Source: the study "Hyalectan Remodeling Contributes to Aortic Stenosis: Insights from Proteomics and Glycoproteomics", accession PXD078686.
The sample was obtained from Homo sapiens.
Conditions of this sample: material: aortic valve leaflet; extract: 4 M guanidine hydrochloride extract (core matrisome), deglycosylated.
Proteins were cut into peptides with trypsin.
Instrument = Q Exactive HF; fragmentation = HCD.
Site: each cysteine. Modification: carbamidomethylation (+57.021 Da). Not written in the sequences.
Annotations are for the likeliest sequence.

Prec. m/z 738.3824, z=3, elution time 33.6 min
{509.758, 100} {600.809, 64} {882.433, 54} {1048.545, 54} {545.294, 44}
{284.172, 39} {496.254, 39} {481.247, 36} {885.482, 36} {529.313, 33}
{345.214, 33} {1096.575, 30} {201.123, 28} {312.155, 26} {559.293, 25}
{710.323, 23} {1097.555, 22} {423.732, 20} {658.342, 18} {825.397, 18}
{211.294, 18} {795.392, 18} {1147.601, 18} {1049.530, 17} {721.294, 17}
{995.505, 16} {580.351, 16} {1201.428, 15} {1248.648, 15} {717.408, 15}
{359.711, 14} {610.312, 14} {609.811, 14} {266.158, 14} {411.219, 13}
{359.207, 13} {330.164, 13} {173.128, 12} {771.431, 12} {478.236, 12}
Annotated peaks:
y2 +HK: 284.172
y4 +PD: 496.254
y7 +GLE: 795.392
y8 +S: 882.433
y9 +I: 995.505
y10 +T: 1096.575
b6: 580.351
b7 +H: 717.408
b7²⁺: 359.207
b8²⁺ +E: 423.732
b9²⁺ +D: 481.247
b10²⁺ +G: 509.758
b11²⁺ +V: 559.293
b12²⁺ +T: 609.811
y4-H2O: 478.236
b12-H2O²⁺: 600.809
internal VT-CO: 173.128
internal VT: 201.123
b12²⁺ M+1: 610.312
Peptide: AVRVPGHEDGVTISGLEPDHK 99%
Mods: none
Precursor mass error: +0.8 ppm
Explained intensity: 54%
Bonds covered: 11 of 20
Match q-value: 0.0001
Order taken from the database: A1-G6, G15-E17, P18-D19, H20-K21